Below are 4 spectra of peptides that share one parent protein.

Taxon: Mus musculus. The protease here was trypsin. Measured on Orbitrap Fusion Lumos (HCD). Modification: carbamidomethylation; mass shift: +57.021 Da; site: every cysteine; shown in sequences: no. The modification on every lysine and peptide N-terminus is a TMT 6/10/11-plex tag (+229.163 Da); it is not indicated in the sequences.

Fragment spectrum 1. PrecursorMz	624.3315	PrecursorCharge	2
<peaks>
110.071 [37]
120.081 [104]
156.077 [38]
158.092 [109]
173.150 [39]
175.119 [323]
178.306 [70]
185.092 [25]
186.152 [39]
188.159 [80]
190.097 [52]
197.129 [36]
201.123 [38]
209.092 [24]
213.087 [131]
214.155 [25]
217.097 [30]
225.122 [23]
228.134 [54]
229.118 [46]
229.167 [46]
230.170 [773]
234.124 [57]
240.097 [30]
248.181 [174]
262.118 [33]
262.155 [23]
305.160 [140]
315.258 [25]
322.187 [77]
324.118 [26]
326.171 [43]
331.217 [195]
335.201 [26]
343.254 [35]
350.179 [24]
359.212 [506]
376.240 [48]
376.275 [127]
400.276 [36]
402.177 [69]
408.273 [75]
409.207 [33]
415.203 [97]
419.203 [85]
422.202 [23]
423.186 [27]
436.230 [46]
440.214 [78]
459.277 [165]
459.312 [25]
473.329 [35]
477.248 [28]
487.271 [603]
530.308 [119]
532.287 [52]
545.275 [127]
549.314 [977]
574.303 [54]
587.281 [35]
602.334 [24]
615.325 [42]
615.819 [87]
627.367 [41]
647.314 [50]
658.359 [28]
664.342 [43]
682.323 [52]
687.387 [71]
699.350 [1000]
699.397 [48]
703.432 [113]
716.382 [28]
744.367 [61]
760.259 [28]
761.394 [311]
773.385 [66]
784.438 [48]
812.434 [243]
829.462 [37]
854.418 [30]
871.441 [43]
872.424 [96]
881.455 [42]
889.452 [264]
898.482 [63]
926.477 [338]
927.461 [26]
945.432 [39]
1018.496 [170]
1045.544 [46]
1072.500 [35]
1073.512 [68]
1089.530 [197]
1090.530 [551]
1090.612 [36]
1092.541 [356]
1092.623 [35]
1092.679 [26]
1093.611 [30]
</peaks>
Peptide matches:
#1 EQPDLNFR	99%
Assignments:
m/z 699.350: b4
m/z 549.314: y4
m/z 230.170: whole tag
m/z 487.271: b2
m/z 359.212: b1
m/z 926.477: b6
m/z 175.119: y1
m/z 761.394: y6
m/z 889.452: y7
m/z 812.434: b5
m/z 331.217: a1
m/z 459.277: a2
m/z 305.160: y2-NH3
m/z 213.087: internal-PD
m/z 158.092: y1-NH3
m/z 120.081: imm. F
m/z 872.424: y7-NH3
m/z 615.819: precursor-NH3 2+
m/z 419.203: y3-NH3
m/z 440.214: internal-PDLN
m/z 322.187: y2
m/z 898.482: a6
m/z 744.367: y6-NH3
m/z 234.124: internal-NF-CO
m/z 228.134: internal-LN
m/z 532.287: y4-NH3
m/z 682.323: b4-NH3
m/z 647.314: y5-NH3
m/z 784.438: a5
m/z 436.230: y3
m/z 229.118: internal-DL
m/z 871.441: y7-H2O
m/z 664.342: y5
m/z 326.171: internal-PDL
m/z 615.325: precursor-H2O 2+
m/z 201.123: internal-DL-CO
m/z 587.281: internal-PDLNF
m/z 262.118: internal-NF
m/z 185.092: internal-PD-CO

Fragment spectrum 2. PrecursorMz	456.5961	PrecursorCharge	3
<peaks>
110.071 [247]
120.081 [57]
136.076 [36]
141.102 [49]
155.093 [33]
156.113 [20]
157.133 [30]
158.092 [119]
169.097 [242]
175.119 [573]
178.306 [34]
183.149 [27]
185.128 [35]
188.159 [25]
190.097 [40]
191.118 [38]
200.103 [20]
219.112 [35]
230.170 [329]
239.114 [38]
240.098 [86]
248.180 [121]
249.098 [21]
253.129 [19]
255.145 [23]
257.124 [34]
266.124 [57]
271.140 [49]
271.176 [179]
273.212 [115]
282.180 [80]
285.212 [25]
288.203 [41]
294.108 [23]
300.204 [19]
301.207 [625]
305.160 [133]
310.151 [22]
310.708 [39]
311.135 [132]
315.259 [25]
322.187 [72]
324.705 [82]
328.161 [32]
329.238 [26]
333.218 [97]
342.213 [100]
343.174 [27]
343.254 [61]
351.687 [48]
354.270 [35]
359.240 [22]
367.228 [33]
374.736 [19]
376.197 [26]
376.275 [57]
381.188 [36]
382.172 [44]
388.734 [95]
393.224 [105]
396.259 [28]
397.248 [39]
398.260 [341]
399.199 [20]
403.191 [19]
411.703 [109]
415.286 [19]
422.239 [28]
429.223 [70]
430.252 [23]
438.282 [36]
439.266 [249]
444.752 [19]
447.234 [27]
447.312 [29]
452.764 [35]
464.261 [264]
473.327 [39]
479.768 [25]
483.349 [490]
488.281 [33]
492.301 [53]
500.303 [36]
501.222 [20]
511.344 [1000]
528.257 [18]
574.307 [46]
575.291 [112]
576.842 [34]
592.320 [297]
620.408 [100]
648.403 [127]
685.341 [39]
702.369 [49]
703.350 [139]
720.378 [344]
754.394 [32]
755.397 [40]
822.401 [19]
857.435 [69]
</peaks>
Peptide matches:
#1 APLHQQAAFR	99%
Assignments:
m/z 511.344: b3
m/z 301.207: b1
m/z 175.119: y1
m/z 483.349: a3
m/z 720.378: y6
m/z 398.260: b2
m/z 230.170: whole tag
m/z 592.320: y5
m/z 464.261: y4
m/z 110.071: imm. H
m/z 703.350: y6-NH3
m/z 305.160: y2-NH3
m/z 648.403: b4
m/z 158.092: y1-NH3
m/z 273.212: a1
m/z 575.291: y5-NH3
m/z 393.224: y3
m/z 620.408: a4
m/z 388.734: b5 2+
m/z 324.705: b4 2+
m/z 322.187: y2
m/z 429.223: y7 2+
m/z 857.435: y7
m/z 266.124: internal-HQ
m/z 120.081: imm. F
m/z 271.140: internal-QAA
m/z 191.118: internal-AF-CO
m/z 452.764: b6 2+
m/z 219.112: internal-AF
m/z 257.124: internal-QQ
m/z 488.281: b7 2+
m/z 328.161: internal-QQA
m/z 447.234: y4-NH3
m/z 376.197: y3-NH3
m/z 479.768: b7-NH3 2+
m/z 399.199: internal-QQAA
m/z 200.103: internal-QA

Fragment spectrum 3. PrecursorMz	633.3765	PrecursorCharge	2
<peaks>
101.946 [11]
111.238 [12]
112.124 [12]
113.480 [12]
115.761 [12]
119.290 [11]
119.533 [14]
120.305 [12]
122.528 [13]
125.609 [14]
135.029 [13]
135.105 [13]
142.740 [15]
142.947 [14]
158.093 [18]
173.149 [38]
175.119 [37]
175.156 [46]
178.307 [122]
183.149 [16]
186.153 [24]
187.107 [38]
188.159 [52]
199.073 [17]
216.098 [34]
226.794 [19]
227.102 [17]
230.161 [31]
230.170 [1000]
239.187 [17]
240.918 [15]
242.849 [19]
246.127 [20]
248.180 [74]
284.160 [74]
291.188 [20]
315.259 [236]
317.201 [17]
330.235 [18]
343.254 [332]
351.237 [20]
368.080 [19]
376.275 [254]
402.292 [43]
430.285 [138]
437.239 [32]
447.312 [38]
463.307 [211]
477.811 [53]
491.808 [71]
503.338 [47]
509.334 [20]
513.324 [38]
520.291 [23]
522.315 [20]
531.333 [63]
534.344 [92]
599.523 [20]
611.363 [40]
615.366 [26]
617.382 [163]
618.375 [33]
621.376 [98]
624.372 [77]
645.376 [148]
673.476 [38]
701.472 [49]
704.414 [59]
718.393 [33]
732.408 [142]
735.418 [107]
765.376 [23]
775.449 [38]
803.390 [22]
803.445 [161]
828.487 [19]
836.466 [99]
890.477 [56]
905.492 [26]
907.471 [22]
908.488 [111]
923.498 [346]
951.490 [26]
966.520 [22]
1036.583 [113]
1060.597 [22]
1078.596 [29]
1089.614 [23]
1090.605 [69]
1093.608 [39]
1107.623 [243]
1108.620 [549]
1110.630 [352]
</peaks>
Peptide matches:
#1 LSTNSASK	99%
Assignments:
m/z 230.170: whole tag
m/z 923.498: y7
m/z 343.254: b1
m/z 376.275: y1
m/z 315.259: a1
m/z 463.307: y2
m/z 617.382: a4
m/z 803.445: b6
m/z 645.376: b4
m/z 732.408: b5
m/z 430.285: b2
m/z 735.418: y5
m/z 836.466: y6
m/z 621.376: y4
m/z 534.344: y3
m/z 624.372: precursor-H2O 2+
m/z 531.333: b3
m/z 704.414: a5
m/z 890.477: b7
m/z 503.338: a3
m/z 402.292: a2
m/z 513.324: b3-H2O
m/z 775.449: a6
m/z 718.393: y5-NH3
m/z 905.492: y7-H2O

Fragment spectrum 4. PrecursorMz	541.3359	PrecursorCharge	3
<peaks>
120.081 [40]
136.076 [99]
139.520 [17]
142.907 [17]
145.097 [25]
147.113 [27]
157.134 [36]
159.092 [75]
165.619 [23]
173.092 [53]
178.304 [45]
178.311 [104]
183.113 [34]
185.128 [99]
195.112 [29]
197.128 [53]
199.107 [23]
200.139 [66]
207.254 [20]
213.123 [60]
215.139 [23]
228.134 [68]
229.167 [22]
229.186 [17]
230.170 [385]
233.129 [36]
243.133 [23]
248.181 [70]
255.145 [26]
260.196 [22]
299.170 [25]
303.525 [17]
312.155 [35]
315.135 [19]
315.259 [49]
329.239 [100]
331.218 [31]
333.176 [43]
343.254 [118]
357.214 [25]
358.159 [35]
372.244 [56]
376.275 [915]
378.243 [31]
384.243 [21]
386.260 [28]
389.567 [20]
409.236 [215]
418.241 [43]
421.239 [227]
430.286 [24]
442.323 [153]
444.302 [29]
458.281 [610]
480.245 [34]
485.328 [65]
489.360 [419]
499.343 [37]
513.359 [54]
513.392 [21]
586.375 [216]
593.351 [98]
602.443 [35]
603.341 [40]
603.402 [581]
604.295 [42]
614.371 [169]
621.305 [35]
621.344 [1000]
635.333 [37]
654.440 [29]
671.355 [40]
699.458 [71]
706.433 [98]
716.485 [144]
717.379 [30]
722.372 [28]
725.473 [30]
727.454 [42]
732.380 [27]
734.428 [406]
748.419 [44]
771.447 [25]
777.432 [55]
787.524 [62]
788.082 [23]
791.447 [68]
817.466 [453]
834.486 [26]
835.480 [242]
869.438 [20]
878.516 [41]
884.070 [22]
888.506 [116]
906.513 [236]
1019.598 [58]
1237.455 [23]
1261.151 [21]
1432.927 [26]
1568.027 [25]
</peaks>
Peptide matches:
#1 LDYITALNIK	99%
Assignments:
m/z 621.344: b3
m/z 376.275: y1
m/z 458.281: b2
m/z 603.402: y3
m/z 817.466: b5-H2O
m/z 489.360: y2
m/z 734.428: b4
m/z 230.170: whole tag
m/z 835.480: b5
m/z 906.513: b6
m/z 586.375: y3-NH3
m/z 716.485: y4
m/z 343.254: b1
m/z 888.506: b6-H2O
m/z 136.076: imm. Y
m/z 185.128: internal-AL
m/z 593.351: a3
m/z 706.433: a4
m/z 699.458: y4-NH3
m/z 228.134: internal-LN
m/z 200.139: internal-LN-CO
m/z 787.524: y5
m/z 1019.598: b7
m/z 197.128: internal-IT-H2O
m/z 173.092: internal-TA
m/z 315.259: a1
m/z 878.516: a6
m/z 157.134: internal-AL-CO
m/z 145.097: internal-TA-CO
m/z 299.170: internal-ALN
m/z 430.286: a2
m/z 215.139: internal-IT

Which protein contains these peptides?
Amino acid transporter heavy chain SLC3A1 (Slc3a1, Q91WV7).

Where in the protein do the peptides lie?
LDYITALNIK (148-157), EQPDLNFR (280-287), LSTNSASK (622-629), APLHQQAAFR (654-663).

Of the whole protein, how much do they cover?
Residues covered: 36; residues in the protein: 685; coverage: 5%.